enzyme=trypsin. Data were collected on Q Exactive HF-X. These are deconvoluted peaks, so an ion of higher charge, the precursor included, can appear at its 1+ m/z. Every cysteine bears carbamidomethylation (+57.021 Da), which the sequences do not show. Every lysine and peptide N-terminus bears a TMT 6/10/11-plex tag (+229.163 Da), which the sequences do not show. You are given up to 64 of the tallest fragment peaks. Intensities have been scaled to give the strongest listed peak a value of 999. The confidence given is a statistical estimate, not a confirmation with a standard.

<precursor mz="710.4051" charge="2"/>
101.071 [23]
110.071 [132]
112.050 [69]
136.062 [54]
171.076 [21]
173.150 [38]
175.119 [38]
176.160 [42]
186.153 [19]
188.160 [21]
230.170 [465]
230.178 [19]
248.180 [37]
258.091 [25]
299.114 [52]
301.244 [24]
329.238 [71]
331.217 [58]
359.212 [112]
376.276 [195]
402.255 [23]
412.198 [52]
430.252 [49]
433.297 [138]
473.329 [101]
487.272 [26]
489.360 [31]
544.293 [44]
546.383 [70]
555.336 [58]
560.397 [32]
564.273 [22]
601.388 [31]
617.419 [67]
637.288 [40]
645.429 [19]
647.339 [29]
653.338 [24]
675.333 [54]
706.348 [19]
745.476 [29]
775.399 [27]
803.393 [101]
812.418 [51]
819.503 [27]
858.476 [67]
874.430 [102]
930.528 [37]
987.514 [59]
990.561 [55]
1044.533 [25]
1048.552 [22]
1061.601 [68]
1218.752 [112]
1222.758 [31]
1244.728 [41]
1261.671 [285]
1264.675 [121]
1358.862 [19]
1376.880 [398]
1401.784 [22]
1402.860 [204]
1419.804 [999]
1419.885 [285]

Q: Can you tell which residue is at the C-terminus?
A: Lysine, K.

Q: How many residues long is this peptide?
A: It contains 10 residues.

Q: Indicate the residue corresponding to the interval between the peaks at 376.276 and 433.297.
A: Measured gap 57.021 versus residue mass 57.021: a match to glycine (G).

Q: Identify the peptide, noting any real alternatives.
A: EAGGMQALGK (prob. 99%)

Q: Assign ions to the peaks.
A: y1 +K (376.276), y2 +G (433.297), y3 +L (546.383), y4 +A (617.419), y5 +Q (745.476), y8 +GGM (990.561), y9 +A (1061.601), b1 +E (359.212), b2 +A (430.252), b3 +G (487.272), b4 +G (544.293), b5 +M (675.333), b6 +Q (803.393), b7 +A (874.430), b8 +L (987.514), b9 +G (1044.533), a1 (331.217), a2 (402.255), a5 (647.339), a6 (775.399), p (1419.804), imm. Q (101.071), cleaved tag (230.170)

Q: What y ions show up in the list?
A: y1, y2, y3, y4, y5, y8 and y9.

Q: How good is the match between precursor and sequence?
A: Taking 710.4051 as the calculated m/z, the error equals -0.1 ppm.

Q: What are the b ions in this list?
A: b1, b2, b3, b4, b5, b6, b7, b8 and b9.

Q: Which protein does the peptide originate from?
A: Junction plakoglobin (JUP, P14923), residues 350 to 359.